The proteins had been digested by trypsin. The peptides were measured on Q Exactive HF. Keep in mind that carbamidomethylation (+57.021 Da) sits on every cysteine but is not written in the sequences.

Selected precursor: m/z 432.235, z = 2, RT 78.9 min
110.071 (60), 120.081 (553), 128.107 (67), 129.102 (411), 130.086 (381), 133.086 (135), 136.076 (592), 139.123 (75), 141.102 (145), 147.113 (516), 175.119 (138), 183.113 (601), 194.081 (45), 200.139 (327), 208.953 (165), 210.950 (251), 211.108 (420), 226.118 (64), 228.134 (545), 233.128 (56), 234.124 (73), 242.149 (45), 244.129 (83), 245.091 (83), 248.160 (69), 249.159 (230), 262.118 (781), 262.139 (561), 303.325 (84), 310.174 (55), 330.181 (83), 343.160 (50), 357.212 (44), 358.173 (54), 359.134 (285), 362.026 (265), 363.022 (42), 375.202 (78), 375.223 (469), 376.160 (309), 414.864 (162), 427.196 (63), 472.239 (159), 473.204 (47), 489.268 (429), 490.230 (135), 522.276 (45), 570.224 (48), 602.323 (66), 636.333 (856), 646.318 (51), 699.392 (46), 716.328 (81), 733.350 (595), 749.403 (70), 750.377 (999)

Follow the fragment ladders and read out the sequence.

The precursor has m/z 432.235 and charge 2+, which gives a neutral mass of 862.455 Da.

The y series is read from the C-terminus and starts from water plus a proton (19.018):
y1 147.113: +128.095 = K
y2 262.139: +115.026 = D
y3 375.223: +113.084 = L/I
y4 489.268: +114.045 = N
y5 636.333: +147.065 = F
y6 750.377: +114.044 = N
Spacing between the final y ion and MH+: 113.09 = L/I

The b ions, taken from the N-terminus, build up from a proton (1.007):
b2 228.134: +227.127 = a gap that may be A + R, or L/I + N, or Q + V (this step gives no order)
b3 375.202: +147.068 = F
b5 602.323: +227.121 = a gap that may be A + R, or L/I + N, or Q + V (this step gives no order)
MH+ less water exceeds the last b ion by 243.13, corresponding to a gap that may be D + K, or R + S (this step gives no order)

For the matched peptide, LNFNLDK, the calculated mass is 862.455 Da. The masses do not tell L from I, so that choice is not read from the ladders.

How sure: 0.99
Fragment annotation: 147.113: y1, 262.139: y2, 375.223: y3, 489.268: y4, 636.333: y5, 750.377: y6, 228.134: b2, 375.202: b3, 602.323: b5, 129.102: y1-H2O, 130.086: y1-NH3, 244.129: y2-H2O, 357.212: y3-H2O, 472.239: y4-NH3, 733.350: y6-NH3, 211.108: b2-NH3, 358.173: b3-NH3, 200.139: a2, 234.124: internal NF-CO, 262.118: internal NF, 343.160: internal NLD, 376.160: internal NFN, 490.230: internal FNLD, 120.081: Imm-F